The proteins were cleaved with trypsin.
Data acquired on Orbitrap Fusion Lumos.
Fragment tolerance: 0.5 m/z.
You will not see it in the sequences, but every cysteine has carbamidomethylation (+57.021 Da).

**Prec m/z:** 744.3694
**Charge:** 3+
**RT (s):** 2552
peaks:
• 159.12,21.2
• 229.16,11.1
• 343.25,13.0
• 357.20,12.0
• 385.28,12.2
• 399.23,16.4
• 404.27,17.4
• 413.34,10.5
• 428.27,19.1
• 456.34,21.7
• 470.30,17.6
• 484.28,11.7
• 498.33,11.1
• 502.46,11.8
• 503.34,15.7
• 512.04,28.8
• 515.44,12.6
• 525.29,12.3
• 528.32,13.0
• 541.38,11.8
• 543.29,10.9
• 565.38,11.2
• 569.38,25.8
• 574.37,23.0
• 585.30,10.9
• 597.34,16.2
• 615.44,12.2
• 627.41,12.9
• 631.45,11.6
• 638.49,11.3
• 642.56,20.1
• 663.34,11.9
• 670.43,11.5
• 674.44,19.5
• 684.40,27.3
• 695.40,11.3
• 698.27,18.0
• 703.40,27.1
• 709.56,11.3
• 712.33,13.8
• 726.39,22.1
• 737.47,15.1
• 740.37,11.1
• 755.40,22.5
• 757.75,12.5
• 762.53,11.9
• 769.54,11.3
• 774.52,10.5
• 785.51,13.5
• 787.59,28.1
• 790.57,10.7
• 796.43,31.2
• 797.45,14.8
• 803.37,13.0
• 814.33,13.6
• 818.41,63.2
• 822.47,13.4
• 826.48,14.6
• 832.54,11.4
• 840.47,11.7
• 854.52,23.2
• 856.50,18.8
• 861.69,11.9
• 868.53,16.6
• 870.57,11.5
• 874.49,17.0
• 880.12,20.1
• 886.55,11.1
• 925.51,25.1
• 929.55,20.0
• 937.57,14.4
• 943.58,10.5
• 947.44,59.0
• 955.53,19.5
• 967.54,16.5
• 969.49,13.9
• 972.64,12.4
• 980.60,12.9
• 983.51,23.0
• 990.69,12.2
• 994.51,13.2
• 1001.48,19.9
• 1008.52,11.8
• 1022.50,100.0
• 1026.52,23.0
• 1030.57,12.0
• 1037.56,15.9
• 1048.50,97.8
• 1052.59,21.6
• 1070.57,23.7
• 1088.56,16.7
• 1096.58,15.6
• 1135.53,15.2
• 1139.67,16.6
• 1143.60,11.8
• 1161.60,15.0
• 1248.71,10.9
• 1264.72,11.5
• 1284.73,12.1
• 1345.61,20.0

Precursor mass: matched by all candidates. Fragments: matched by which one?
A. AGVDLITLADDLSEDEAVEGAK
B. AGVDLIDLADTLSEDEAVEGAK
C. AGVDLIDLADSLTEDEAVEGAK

Choice C (AGVDLIDLADSLTEDEAVEGAK). Series b and y, matched ions: 14 for A, 16 for B and 19 for C.

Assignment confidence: 99%
Fragment annotation: 343.25 b4, 404.27 y4, 428.27 a5, 456.34 b5, 503.34 y5, 541.38 a6, 569.38 b6, 574.37 y6, 684.40 b7, 703.40 y7, 774.52 y15^2, 818.41 y8, 868.53 b9, 947.44 y9, 955.53 a10, 983.51 b10, 1048.50 y10, 1070.57 b11, 1161.60 y11, 1248.71 y12, 1284.73 b13